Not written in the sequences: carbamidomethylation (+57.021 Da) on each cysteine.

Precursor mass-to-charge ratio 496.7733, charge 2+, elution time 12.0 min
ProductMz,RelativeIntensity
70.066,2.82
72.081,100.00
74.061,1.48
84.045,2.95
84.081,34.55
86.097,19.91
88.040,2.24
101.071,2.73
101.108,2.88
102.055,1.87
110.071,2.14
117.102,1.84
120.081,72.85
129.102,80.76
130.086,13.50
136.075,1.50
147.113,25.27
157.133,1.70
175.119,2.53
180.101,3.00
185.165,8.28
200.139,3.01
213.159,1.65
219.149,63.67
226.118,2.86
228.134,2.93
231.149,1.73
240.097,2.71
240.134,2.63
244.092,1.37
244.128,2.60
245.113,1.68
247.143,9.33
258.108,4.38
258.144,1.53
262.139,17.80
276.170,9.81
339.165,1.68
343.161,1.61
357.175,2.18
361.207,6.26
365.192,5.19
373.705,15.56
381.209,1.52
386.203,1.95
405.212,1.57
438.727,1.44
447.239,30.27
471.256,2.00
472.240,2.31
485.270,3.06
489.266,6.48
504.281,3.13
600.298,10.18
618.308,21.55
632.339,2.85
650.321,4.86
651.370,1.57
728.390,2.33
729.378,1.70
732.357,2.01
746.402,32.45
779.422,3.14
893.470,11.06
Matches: {"VFKEQVDK": 0.99}
PTMs: none
Mass error: -1.8 ppm
Explained intensity: 91%
Protein: Extracellular solute-binding protein family 1 (Cthe_1020, A3DE73)
Taxon: Acetivibrio thermocellus
Precursor neutral mass: 991.532 Da
Stretches of unproven order: none
Peak labels: [(72.081, "imm. V"), (84.045, "imm. E-H2O"), (84.081, "imm. K-NH3"), (88.040, "imm. D"), (101.071, "imm. Q"), (101.108, "imm. K"), (102.055, "imm. E"), (120.081, "imm. F"), (129.102, "y1-H2O"), (130.086, "y1-NH3"), (147.113, "y1"), (200.139, "internal QV-CO"), (219.149, "a2"), (228.134, "internal QV"), (240.097, "internal EQ-H2O"), (240.134, "internal KE-H2O"), (244.128, "y2-H2O"), (245.113, "y2-NH3"), (247.143, "b2"), (258.108, "internal EQ"), (258.144, "internal KE"), (262.139, "y2"), (276.170, "internal FK"), (339.165, "internal EQV-H2O"), (343.161, "internal QVD"), (357.175, "internal EQV"), (361.207, "y3"), (365.192, "y6-NH3²⁺"), (373.705, "y6²⁺"), (386.203, "internal KEQ"), (405.212, "internal FKE"), (438.727, "y7-NH3²⁺"), (447.239, "y7²⁺"), (471.256, "y4-H2O"), (472.240, "y4-NH3"), (485.270, "internal KEQV"), (489.266, "y4"), (504.281, "b4"), (600.298, "y5-H2O"), (618.308, "y5"), (632.339, "b5"), (728.390, "y6-H2O"), (729.378, "y6-NH3"), (746.402, "y6"), (893.470, "y7")]

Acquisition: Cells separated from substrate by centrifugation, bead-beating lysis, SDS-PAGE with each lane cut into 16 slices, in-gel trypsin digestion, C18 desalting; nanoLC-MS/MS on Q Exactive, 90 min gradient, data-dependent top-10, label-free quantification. Recorded for this sample: organism: SEM1b microbial consortium (Ruminiclostridium thermocellum, Coprothermobacter proteolyticus, Methanothermobacter thermautotrophicus and others); material: cells from culture; medium: spruce cellulose medium; time: 18 h. Digestion protease: trypsin. Fragment spectra were generated by HCD and measured on Q Exactive.